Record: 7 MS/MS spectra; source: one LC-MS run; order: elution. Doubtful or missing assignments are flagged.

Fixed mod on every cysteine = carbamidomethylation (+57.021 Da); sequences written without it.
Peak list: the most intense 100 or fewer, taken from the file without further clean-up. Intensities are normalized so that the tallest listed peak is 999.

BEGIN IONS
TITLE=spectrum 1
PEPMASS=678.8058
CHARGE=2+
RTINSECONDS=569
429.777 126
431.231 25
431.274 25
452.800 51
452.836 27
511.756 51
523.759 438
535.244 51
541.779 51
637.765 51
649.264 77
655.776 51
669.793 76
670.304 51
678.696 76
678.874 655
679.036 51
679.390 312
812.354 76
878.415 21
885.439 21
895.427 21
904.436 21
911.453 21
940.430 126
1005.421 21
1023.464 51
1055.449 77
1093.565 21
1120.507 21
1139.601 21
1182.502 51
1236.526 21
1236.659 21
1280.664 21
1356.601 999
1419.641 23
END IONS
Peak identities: 649.264 y_5, 940.430 y_7 +KY, 1055.449 y_8 +D, 1182.502 b_10, 1005.421 b_9-NH3, 669.793 precursor-H2O^2, 670.304 precursor-NH3^2, 1356.601 precursor
Possible peptides:
* MGIDKYNAECR [probable, 90%]
Calculated monoisotopic mass: 1355.5962 Da
Mass error: +0.6 ppm

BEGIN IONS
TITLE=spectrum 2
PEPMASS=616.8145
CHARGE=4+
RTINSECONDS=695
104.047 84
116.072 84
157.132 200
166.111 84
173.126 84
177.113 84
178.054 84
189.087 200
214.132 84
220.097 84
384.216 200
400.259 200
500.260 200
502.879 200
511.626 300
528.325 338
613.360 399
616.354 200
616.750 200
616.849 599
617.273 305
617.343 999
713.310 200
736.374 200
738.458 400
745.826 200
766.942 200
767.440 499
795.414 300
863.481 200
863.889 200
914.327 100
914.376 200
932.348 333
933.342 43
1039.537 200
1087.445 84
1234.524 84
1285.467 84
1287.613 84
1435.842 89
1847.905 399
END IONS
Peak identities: 528.325 y_5, 738.458 y_7 +PL, 1435.842 y_13, 766.942 y_14^2 +P, 511.626 y_14^3, 736.374 y_20^3, 932.348 b_8, 863.889 b_15^2
Possible peptides:
* EKNEDNSDPPTKELEPLARPGK [uncertain, 60%]

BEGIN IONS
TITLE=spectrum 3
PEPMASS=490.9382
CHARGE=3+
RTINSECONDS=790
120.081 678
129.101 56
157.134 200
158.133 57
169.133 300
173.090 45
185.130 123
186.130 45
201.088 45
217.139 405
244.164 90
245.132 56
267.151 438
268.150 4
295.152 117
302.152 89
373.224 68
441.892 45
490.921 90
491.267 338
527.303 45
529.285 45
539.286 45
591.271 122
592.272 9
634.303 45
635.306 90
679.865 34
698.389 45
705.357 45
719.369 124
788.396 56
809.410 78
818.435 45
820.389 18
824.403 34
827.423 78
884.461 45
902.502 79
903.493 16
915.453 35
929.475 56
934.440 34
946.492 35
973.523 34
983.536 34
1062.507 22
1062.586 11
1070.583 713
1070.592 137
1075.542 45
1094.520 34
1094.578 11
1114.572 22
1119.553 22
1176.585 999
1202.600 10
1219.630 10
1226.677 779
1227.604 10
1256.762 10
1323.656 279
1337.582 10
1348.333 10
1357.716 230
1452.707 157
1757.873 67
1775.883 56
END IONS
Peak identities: 244.164 y_2 +PK, 902.502 y_8, 973.523 y_9 +A, 1070.583 y_10 +P, 1226.677 y_12 +GV, 1357.716 y_13 +M, 245.132 b_2 +LM, 302.152 b_3 +G, 129.101 y_1-H2O, 217.139 a_2
Possible peptides:
* LMGVPASSINKEPK [secure, 99%]
Calculated monoisotopic mass: 1469.7912 Da
Mass error: +1.1 ppm

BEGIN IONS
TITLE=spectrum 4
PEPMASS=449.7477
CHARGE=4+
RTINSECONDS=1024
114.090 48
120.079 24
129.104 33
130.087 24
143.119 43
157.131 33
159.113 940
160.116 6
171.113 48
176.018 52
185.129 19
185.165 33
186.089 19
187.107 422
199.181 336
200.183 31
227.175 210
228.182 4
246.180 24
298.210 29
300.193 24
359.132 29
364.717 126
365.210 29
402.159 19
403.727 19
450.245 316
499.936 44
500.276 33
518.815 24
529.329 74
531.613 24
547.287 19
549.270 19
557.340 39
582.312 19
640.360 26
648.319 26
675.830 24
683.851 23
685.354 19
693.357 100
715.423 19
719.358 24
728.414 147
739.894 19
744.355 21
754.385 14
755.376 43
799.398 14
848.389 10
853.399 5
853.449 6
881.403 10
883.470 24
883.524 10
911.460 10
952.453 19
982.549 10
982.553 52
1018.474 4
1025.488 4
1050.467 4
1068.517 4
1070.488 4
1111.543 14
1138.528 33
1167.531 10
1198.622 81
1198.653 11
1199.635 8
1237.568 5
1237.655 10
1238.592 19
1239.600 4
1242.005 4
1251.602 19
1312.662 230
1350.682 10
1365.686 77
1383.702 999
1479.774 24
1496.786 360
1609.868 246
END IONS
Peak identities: 246.180 y_2 +VK, 640.360 y_5 +HAW, 755.376 y_6 +D, 883.470 y_7 +K, 982.553 y_8 +V, 1198.622 y_10 +SE, 1312.662 y_11 +N, 1383.702 y_12 +A, 1496.786 y_13 +L, 1609.868 y_14 +L, 187.107 b_2 +SV, 300.193 b_3 +L, 129.104 y_1-H2O, 130.087 y_1-NH3, 547.287 y_9-H2O^2, 648.319 y_11-NH3^2, 1365.686 y_12-H2O, 683.851 y_12-NH3^2, 1479.774 y_13-NH3, 739.894 y_13-H2O^2, 159.113 a_2, 185.129 int LA, 186.089 int AN, 199.181 int LL-CO, 227.175 int LL, 298.210 int LLA, 402.159 int ANSE, 160.116 a_2 iso1, 200.183 int LL-CO iso1, 1199.635 y_10 iso1
Possible peptides:
* SVLLANSEVKDHAWVK [secure, 99%]
Calculated monoisotopic mass: 1794.9628 Da
Mass error: -0.6 ppm

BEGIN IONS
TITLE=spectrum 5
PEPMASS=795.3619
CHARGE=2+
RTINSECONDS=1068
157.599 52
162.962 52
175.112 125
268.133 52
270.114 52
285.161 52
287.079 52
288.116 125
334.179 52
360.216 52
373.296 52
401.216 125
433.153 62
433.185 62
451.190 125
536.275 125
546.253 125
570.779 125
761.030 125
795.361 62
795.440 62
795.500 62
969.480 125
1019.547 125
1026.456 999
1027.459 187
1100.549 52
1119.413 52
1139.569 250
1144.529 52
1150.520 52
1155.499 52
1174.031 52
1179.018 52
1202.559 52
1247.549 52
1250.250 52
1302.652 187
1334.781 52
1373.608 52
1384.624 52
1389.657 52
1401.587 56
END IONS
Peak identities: 401.216 y_3 +PER, 1139.569 y_9, 1389.657 y_11 +SY, 288.116 b_3 +EAS, 451.190 b_4 +Y, 1026.456 b_9, 270.114 b_3-H2O, 546.253 b_5-H2O, 334.179 int YIG, 1027.459 b_9 iso1
Possible peptides:
* EASYIGQNYYPER [probable, 90%]
Calculated monoisotopic mass: 1588.7158 Da
Mass error: -4.1 ppm

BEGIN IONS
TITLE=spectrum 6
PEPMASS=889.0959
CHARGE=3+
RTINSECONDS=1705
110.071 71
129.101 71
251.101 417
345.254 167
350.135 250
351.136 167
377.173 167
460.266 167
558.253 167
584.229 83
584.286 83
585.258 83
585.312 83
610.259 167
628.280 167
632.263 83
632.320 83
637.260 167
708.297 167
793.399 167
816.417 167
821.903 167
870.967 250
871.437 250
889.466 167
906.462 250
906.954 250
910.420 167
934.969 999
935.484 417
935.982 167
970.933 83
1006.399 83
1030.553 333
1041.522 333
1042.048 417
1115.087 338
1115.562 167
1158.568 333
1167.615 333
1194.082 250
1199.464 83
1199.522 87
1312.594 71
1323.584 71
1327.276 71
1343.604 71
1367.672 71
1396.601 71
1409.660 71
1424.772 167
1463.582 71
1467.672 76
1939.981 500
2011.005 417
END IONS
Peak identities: 345.254 y_3 +VVK, 1030.553 y_10, 1167.615 y_11 +H, 1424.772 y_14 +GVT, 906.462 y_18^2, 934.969 y_19^2 +G, 1939.981 y_20 +A, 2011.005 y_21 +A, 1041.522 y_22^2 +A, 1158.568 y_24^2 +SF, 1194.082 y_25^2 +A, 350.135 b_3 +DYA, 584.229 b_5 +SF, 129.101 y_1-H2O, 637.260 b_6-H2O, 708.297 b_7-H2O, 251.101 a_2, 110.071 imm. H
Possible peptides:
* DYASFAAAGAVGCGVTHGAMTPIDVVK [probable, 90%]
Calculated monoisotopic mass: 2664.2676 Da
Mass error: -0.7 ppm

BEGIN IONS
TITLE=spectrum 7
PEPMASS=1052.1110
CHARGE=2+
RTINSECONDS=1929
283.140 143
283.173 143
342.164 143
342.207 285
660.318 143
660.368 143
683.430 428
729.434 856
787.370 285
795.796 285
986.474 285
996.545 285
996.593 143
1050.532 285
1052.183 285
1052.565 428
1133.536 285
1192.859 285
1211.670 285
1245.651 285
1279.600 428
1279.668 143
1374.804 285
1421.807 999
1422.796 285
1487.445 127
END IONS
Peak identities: 729.434 y_7, 996.593 y_10 +PAV, 1211.670 y_13 +SGA, 1421.807 y_15 +PL, 1374.804 b_14
Possible peptides:
* LIVQDLPLSGAPAVPVASLSR [uncertain, 60%]

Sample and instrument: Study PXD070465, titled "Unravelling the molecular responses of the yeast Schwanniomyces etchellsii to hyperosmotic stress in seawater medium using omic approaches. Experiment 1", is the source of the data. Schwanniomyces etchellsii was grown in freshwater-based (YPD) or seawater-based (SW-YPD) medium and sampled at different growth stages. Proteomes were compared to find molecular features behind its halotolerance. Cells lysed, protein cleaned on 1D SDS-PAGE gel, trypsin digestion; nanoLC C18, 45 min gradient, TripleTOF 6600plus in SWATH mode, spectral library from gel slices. The sample: organism: Schwanniomyces etchellsii; strain: CECT 11406; material: yeast cells. The proteins had been digested by trypsin. Instrument = TripleTOF 6600+.